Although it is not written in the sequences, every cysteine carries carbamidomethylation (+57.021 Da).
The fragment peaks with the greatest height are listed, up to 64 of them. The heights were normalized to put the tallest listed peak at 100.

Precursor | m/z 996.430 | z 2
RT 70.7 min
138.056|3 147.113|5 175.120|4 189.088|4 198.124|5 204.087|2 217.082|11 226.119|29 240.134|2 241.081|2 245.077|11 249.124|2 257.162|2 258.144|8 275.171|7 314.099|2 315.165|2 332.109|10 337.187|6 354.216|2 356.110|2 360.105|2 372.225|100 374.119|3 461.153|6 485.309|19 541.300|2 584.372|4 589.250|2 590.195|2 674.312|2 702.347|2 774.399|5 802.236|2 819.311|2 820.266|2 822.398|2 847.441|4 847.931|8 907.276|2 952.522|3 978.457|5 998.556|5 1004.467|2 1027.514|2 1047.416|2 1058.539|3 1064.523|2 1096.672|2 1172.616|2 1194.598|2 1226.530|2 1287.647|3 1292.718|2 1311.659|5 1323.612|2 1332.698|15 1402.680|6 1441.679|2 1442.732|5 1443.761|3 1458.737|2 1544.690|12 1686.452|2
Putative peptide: SEDEEDDSSGEEVVIPQK 99%
Chemical formula: C80H126N20O39 | Theoretical neutral mass: 1990.8491 Da | Backbone bonds with an ion: 13 of 17 | Protein: Nucleolin (NCL, P19338) | Residues: 34-51 | Stretches of unproven order: S1-E2, G10-V13
Fragment matches:
138.056|3 [?] 147.113|5 [y1] 175.120|4 [?] 189.088|4 [a2] 198.124|5 [int. PQ-CO] 204.087|2 [?] 217.082|11 [b2] 226.119|29 [int. PQ] 240.134|2 [?] 241.081|2 [?] 245.077|11 [int. ED] 249.124|2 [?] 257.162|2 [y2-H2O] 258.144|8 [y2-NH3] 275.171|7 [y2] 314.099|2 [b3-H2O] 315.165|2 [?] 332.109|10 [b3] 337.187|6 [?] 354.216|2 [y3-H2O] 356.110|2 [int. EDE-H2O] 360.105|2 [int. EDD] 372.225|100 [y3] 374.119|3 [int. EDE] 461.153|6 [b4] 485.309|19 [y4] 541.300|2 [?] 584.372|4 [y5] 589.250|2 [?] 590.195|2 [b5] 674.312|2 [?] 702.347|2 [?] 774.399|5 [?] 802.236|2 [b7-H2O] 819.311|2 [?] 820.266|2 [?] 822.398|2 [?] 847.441|4 [?] 847.931|8 [?] 907.276|2 [b8] 952.522|3 [?] 978.457|5 [?] 998.556|5 [y9] 1004.467|2 [?] 1027.514|2 [?] 1047.416|2 [?] 1058.539|3 [?] 1064.523|2 [?] 1096.672|2 [?] 1172.616|2 [y11] 1194.598|2 [?] 1226.530|2 [?] 1287.647|3 [y12] 1292.718|2 [?] 1311.659|5 [?] 1323.612|2 [?] 1332.698|15 [?] 1402.680|6 [y13] 1441.679|2 [?] 1442.732|5 [?] 1443.761|3 [?] 1458.737|2 [?] 1544.690|12 [?] 1686.452|2 [?]

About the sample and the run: The biological material was derived from Homo sapiens. Recorded for this sample: material: colon mucosa biopsy (sigmoid); clinical group: ulcerative colitis (non-inflamed tissue); method: nanoLC C18, Q Exactive Plus, positive DDA, label-free. Precursors were fragmented using HCD.